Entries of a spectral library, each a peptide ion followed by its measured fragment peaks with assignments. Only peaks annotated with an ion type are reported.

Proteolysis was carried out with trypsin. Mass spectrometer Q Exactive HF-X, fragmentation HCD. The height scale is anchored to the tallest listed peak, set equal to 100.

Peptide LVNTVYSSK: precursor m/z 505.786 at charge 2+
129.1038	8	y1-H2O
136.0774	3	imm(Y)
147.1142	3	y1
185.1672	100	a2
213.1623	24	b2
234.1486	4	y2
297.1592	7	VNT-H2O internal
310.1779	3	b3-NH3
315.1698	8	VNT internal
321.1822	15	y3
327.2074	3	b3
484.2473	27	y4
583.3170	9	y5
684.3650	14	y6
780.3928	7	y7-H2O
781.3900	10	y7-NH3
798.4088	58	y7
Certainty: 99%

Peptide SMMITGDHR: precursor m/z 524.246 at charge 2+
104.0545	27	imm(M)
110.0729	10	imm(H)
175.1213	20	y1
191.0872	67	a2
217.1398	29	MI-CO internal
219.0825	94	b2
245.1344	9	MI internal
312.1816	100	y2
350.1242	40	b3
415.2067	16	y7^2
484.2319	27	y4
585.2811	95	y5
698.3660	57	y6
829.4084	47	y7
Certainty: 99%